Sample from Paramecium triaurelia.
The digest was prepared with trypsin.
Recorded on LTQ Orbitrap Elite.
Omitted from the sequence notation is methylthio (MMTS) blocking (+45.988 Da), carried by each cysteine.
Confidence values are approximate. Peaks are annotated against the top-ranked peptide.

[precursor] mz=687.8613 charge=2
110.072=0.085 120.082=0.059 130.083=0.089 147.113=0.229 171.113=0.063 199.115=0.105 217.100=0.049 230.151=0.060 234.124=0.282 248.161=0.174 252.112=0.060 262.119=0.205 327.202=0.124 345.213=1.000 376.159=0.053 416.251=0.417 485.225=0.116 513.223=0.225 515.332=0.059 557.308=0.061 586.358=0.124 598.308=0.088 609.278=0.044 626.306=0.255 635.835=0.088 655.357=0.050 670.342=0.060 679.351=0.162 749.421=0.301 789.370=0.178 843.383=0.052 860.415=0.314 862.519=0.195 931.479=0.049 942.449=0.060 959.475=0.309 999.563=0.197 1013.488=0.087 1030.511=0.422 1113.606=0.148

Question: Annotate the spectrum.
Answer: 147.113: y1 +K; 248.161: y2 +T; 345.213: y3 +P; 416.251: y4 +A; 586.358: y6 +AV; 749.421: y7 +Y; 999.563: y9 +HL; 1113.606: y10 +N; 557.308: y10(2+); 262.119: b2 +NF; 376.159: b3 +N; 513.223: b4 +H; 626.306: b5 +L; 789.370: b6 +Y; 860.415: b7 +A; 959.475: b8 +V; 1030.511: b9 +A; 230.151: y2-H2O; 327.202: y3-H2O; 609.278: b5-NH3; 843.383: b7-NH3; 942.449: b8-NH3; 1013.488: b9-NH3; 234.124: a2; 485.225: a4; 598.308: a5; 931.479: a8; 679.351: prec-NH3(2+); 171.113: internal AV; 110.072: imm(H); 120.082: imm(F)

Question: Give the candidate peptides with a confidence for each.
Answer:
- NFNHLYAVAPTK: confident

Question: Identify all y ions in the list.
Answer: y1, y2, y3, y4, y6, y7, y9 and y10.

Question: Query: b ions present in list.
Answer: b2, b3, b4, b5, b6, b7, b8 and b9.

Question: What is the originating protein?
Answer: FAD/NAD(P)-binding domain-containing protein (POCTA_138.1.T0410248, A0A8S1UE42, Paramecium octaurelia), residues 727 to 738; the same sequence is also encoded elsewhere (other genes: 3).

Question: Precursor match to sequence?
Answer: The deviation from the calculated m/z of 687.8619 is -0.8 ppm.